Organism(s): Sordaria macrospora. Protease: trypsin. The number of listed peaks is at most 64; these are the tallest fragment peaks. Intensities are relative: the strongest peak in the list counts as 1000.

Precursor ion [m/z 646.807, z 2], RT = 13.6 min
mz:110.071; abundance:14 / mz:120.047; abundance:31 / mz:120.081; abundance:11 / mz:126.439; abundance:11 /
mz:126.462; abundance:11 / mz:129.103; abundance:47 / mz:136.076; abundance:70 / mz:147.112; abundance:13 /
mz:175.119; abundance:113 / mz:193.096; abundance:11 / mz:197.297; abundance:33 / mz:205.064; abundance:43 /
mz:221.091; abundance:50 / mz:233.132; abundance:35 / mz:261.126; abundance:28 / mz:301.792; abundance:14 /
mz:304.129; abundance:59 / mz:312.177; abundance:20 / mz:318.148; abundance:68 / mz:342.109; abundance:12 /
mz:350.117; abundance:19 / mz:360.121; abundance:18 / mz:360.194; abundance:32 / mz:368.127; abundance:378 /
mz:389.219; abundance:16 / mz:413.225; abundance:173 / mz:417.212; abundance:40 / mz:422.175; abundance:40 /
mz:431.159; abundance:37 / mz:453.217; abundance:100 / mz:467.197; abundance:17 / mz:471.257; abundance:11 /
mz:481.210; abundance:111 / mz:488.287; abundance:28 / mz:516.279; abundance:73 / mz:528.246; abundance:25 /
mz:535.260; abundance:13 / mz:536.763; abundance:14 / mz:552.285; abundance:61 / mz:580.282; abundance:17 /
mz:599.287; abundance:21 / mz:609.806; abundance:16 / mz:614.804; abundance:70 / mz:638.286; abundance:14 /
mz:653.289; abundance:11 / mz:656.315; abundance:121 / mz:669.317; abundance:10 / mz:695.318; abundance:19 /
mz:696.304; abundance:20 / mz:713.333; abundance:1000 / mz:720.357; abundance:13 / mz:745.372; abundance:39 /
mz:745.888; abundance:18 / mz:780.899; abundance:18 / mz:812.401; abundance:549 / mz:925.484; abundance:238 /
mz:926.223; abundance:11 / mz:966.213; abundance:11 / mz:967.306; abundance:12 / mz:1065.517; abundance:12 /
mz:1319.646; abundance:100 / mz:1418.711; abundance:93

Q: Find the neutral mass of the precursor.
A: 1291.599 Da [(m/z − 1.00728) × 2].

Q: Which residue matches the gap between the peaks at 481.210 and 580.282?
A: Subtraction gives 99.072, which matches the residue mass of valine (V) (99.068).

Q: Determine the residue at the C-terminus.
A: Arginine, written R.

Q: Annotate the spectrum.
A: {"110.071": "immonium H", "136.076": "immonium Y", "175.119": "y1", "193.096": "a2", "205.064": "int(GM[Oxidation])", "221.091": "b2", "233.132": "int(M[Oxidation]L-CO)", "261.126": "int(M[Oxidation]L)", "304.129": "b3-CH4SO", "312.177": "y2", "318.148": "int(GM[Oxidation]L)", "350.117": "b3-H2O", "360.194": "int(M[Oxidation]LV)", "368.127": "b3", "413.225": "y3", "417.212": "b4-CH4SO", "453.217": "a4", "481.210": "b4", "516.279": "b5-CH4SO", "536.763": "y10++", "552.285": "a5", "580.282": "b5", "599.287": "y5", "614.804": "parent-CH4SO++", "638.286": "parent-NH3++", "656.315": "y6", "695.318": "y7-H2O", "696.304": "y7-NH3", "713.333": "y7", "812.401": "y8", "925.484": "y9"}

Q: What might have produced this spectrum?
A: YGM[Oxidation]LVGGADTHR
Assignment confidence: 99%
Other candidates: -

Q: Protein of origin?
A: Nicotinate-nucleotide pyrophosphorylase [carboxylating] (SMACR_12623, A0A8S8ZML3), residues 137 to 148.

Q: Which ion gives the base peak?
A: The peak at m/z 713.333 is assigned to y7, which represents the last 7 residues (GGADTHR), charge 1+.

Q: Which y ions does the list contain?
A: y1, y2, y3, y5, y6, y7, y8, y9 and y10.